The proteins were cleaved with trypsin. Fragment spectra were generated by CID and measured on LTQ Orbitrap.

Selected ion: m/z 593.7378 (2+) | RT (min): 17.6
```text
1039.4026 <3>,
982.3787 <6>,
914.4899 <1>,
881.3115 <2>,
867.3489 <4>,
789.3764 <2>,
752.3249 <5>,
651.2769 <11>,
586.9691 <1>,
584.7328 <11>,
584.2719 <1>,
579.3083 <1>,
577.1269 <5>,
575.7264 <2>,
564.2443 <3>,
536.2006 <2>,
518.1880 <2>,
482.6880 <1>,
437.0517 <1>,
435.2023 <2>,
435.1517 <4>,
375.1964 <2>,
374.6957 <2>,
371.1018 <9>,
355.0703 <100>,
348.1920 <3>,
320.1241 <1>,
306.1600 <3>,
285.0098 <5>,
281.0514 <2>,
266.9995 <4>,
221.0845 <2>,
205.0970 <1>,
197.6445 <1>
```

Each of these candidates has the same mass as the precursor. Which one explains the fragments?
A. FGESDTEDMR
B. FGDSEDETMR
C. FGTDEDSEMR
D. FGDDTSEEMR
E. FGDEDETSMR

Option D: FGDDTSEEMR.

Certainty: confident, 99%
Peak assignments: 584.73 precursor-H2O²⁺, 651.28 y5, 982.38 y8, 752.32 y6, 867.35 y7, 435.15 b4, 1039.40 y9, 564.24 y4, 306.16 y2, 518.19 b5-H2O, 536.20 b5, 435.20 y3, 881.31 b8, 482.69 y8-H2O²⁺, 320.12 b3, 205.10 b2